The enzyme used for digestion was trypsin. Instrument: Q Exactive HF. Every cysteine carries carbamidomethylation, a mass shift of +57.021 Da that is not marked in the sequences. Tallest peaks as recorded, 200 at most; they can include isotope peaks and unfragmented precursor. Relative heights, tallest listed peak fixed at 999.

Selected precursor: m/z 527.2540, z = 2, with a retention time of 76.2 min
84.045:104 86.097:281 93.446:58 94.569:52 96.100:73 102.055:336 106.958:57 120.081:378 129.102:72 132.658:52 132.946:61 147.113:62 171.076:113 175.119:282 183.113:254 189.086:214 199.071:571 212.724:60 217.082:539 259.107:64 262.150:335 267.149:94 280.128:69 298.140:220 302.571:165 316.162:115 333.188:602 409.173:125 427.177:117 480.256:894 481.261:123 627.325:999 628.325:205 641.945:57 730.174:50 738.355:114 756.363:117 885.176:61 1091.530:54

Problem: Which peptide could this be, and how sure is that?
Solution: (pyro)-QVSEFFASR [near certain]

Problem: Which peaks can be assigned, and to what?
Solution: 84.045 (a1) | 102.055 (immonium E) | 120.081 (immonium F) | 175.119 (y1) | 183.113 (a2) | 189.086 (int(SE-CO)) | 199.071 (int(SE-H2O)) | 217.082 (int(SE)) | 262.150 (y2) | 280.128 (b3-H2O) | 298.140 (b3) | 316.162 (y3-NH3) | 333.188 (y3) | 409.173 (b4-H2O) | 427.177 (b4) | 480.256 (y4) | 481.261 (y4 isotope) | 627.325 (y5) | 628.325 (y5 isotope) | 738.355 (y6-H2O) | 756.363 (y6)